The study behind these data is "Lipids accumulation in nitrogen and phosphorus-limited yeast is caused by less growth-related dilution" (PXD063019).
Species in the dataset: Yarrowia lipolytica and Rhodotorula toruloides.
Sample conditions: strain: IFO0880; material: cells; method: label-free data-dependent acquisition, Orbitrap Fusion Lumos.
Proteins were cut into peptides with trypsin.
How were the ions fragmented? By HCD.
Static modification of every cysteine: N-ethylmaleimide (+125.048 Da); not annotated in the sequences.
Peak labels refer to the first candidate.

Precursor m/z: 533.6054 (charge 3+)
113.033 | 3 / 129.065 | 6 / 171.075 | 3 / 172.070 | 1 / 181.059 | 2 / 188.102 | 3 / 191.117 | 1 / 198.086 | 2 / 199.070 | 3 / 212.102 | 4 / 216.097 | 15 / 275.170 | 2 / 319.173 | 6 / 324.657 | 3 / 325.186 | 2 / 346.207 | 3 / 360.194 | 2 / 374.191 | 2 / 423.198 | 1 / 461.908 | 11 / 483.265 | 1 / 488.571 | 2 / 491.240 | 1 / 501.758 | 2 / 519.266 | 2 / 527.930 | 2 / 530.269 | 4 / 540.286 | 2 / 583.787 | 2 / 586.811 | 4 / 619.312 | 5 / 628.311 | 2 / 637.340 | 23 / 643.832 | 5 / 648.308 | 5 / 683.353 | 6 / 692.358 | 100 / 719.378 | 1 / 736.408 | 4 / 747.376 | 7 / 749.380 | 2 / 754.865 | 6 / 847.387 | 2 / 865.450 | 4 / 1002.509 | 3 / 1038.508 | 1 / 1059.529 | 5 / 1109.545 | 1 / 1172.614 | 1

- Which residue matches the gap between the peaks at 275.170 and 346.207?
  gap=71.037; residue=alanine (A); residue mass=71.037

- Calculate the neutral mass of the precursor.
  Take the m/z, subtract 1.00728, multiply what remains by 3, and you get 1597.794 Da.

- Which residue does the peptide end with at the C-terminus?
  K (lysine).

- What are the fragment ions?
  internal AG: 129.065
a2: 188.102
b2-H2O: 198.086
b2-NH3: 199.070
internal NP: 212.102
b2: 216.097
y3: 275.170
y7^2: 319.173
internal PNI: 325.186
y4: 346.207
y8-NH3^2: 360.194
b8-H2O^2: 423.198
y14^3: 461.908
y5: 483.265
y10^2: 501.758
internal PNIGH: 519.266
p-NH3^3: 527.930
b10^2: 530.269
y12^2: 586.811
y7: 637.340
y13^2: 643.832
internal PNIGHE: 648.308
y14-H2O^2: 683.353
y14^2: 692.358
y8-NH3: 719.378
y8: 736.408
y15^2: 749.380
y9: 865.450
y10: 1002.509
y12: 1172.614

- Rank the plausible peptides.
  TNPNIGHEVPGHAGAK, very high, 99%